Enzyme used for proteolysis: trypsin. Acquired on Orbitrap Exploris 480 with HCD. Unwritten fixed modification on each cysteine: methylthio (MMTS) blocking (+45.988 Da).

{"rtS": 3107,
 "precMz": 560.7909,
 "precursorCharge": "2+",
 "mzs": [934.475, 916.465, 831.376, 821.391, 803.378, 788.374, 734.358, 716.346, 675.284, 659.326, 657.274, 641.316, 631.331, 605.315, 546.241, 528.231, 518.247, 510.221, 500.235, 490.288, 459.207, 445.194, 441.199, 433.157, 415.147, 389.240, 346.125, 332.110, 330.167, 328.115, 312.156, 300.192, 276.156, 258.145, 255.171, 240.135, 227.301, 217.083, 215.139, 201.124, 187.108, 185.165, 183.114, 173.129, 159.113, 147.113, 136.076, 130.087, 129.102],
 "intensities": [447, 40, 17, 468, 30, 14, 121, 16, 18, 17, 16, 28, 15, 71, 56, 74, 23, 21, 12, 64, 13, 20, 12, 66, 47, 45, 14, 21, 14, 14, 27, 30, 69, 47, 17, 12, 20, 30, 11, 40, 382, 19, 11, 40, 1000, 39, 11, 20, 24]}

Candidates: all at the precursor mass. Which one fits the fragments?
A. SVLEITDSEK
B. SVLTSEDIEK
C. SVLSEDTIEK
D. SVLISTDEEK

Candidate C. Matching b and y ions: 6 for A, 7 for B, 10 for C and 6 for D.

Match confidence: 0.99
Peak assignments: 129.102 [y1-H2O], 130.087 [y1-NH3], 147.113 [y1], 159.113 [a2], 173.129 [internal LS-CO], 183.114 [internal LS-H2O], 187.108 [b2], 201.124 [internal LS], 215.139 [internal TI], 217.083 [internal SE], 258.145 [y2-H2O], 276.156 [y2], 300.192 [b3], 312.156 [internal LSE-H2O], 328.115 [internal EDT-H2O], 330.167 [internal LSE], 332.110 [internal SED], 346.125 [internal EDT], 389.240 [y3], 433.157 [internal SEDT], 445.194 [internal LSED], 459.207 [internal EDTI], 490.288 [y4], 605.315 [y5], 716.346 [y6-H2O], 734.358 [y6], 803.378 [y7-H2O], 821.391 [y7], 916.465 [y8-H2O], 934.475 [y8]